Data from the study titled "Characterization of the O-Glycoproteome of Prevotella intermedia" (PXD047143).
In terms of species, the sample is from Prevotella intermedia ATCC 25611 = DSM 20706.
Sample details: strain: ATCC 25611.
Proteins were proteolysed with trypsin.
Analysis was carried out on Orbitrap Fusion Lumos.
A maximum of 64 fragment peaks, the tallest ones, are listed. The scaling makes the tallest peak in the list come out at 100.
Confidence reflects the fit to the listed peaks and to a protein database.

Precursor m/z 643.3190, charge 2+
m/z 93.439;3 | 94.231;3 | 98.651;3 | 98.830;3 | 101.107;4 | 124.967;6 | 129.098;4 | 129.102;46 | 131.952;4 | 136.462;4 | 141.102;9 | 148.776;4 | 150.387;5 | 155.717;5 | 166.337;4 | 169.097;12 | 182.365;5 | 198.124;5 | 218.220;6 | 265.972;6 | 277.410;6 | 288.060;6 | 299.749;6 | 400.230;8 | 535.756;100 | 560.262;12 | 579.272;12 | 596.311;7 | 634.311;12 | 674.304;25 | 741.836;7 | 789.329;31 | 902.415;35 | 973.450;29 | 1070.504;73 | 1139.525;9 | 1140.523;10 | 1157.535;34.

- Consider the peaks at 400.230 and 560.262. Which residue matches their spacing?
  With a residue mass of 160.031, cysteine (C) with carbamidomethylation matches the gap of 160.032.

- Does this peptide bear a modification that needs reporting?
  Yes, specifically carbamidomethylation on C8.

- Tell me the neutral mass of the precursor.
  Neutral mass: 1284.623 Da; formula: (m/z − 1.00728) × 2.

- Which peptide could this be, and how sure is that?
  KSPALDNC[+57.0215]PQR
Conf.: near certain, 99%

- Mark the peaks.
  a1 (101.107), internal PA-CO (141.102), internal PA (169.097), b2-H2O (198.124), y3 (400.230), y9 2+ (535.756), y4 (560.262), y10 2+ (579.272), parent-H2O 2+ (634.311), y5 (674.304), y6 (789.329), y7 (902.415), y8 (973.450), y9 (1070.504), y10-H2O (1139.525), y10-H2O isotope (1140.523), y10 (1157.535)

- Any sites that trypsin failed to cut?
  1, namely after K1.

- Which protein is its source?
  Small ribosomal subunit protein uS12 (rpsL, A0A0H5B2T7), residues 20 to 30.